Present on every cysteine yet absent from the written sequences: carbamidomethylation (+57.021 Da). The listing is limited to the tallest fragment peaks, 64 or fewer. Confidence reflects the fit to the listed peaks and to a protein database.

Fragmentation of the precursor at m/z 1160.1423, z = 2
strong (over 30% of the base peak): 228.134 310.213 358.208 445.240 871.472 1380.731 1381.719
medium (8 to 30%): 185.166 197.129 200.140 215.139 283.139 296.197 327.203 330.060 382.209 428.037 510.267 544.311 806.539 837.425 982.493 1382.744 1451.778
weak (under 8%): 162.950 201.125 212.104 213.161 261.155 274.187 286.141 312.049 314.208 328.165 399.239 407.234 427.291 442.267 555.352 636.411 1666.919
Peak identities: y2 +NK at 261.155; y3 +P at 358.208; y4 +S at 445.240; y5 +V at 544.311; y8 +PMV at 871.472; y13 at 1380.731; y14 +A at 1451.778; b2 +LT at 215.139; b4 +LV at 427.291; b5 +Q at 555.352; y9-NH3 at 982.493; b2-H2O at 197.129; b3-H2O at 310.213; b6-H2O at 636.411; internal LV-CO at 185.166; internal VQ-CO at 200.140; internal PN at 212.104; internal LV at 213.161; internal VQ at 228.134; internal PGQ at 283.139; internal VDA at 286.141; internal TLV-H2O at 296.197; internal TLV at 314.208; internal VQV at 327.203; internal PGQV at 382.209; internal TLVQ at 442.267; internal PGQVQ at 510.267
Candidate sequences: {"LTLVQVVDAPGQVQPMVVSPNK": 0.90}
Modified residues: none
Calculated monoisotopic mass: 2318.2668 Da
Error: +1.4 ppm
Explained intensity: 76%
Bonds covered: 10 of 21
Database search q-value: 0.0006
Neutral mass: 2318.270 Da

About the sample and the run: The proteins underwent trypsin digestion.